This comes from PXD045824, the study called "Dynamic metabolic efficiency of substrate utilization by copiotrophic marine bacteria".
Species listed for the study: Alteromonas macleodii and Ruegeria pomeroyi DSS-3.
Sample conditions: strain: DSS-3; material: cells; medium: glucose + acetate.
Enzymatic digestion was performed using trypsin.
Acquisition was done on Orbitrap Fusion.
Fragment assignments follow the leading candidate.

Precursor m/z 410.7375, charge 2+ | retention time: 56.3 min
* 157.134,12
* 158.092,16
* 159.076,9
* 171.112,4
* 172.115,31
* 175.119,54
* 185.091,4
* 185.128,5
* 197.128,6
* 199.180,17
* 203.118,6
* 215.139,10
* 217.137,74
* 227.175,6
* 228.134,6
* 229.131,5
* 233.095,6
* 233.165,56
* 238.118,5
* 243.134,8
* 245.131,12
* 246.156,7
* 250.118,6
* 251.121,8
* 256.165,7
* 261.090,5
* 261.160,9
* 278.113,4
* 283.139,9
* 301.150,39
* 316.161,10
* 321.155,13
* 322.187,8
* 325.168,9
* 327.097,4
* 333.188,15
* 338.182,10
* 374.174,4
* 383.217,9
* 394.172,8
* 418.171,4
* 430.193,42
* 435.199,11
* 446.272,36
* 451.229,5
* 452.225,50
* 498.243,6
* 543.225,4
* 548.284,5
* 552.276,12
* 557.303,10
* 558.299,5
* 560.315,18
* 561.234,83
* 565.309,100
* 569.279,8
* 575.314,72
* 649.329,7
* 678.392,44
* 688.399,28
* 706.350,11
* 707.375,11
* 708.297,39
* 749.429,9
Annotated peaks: 175.119 = y1 +R, 338.182 = y2 +Y, 452.225 = y3 +N, 565.309 = y4 +L, 678.392 = y5 +I, 749.429 = y6 +A, 256.165 = b3 +AAI, 158.092 = y1-NH3, 321.155 = y2-NH3, 435.199 = y3-NH3, 548.284 = y4-NH3
Interpretation: AAILNYR
Estimated probability: 0.90
Also possible: IFVQSAR (0.05)
Elemental formula: C37H61N11O10 | Calculated mass: 819.4603 Da | Bond coverage: 6 of 6
Probably mixed in: MLEISAR (2+, m/z 410.22): 245.131 = b2, 246.156 = y2, 333.188 = y3, 374.174 = b3, 446.272 = y4, 575.314 = y5, 688.399 = y6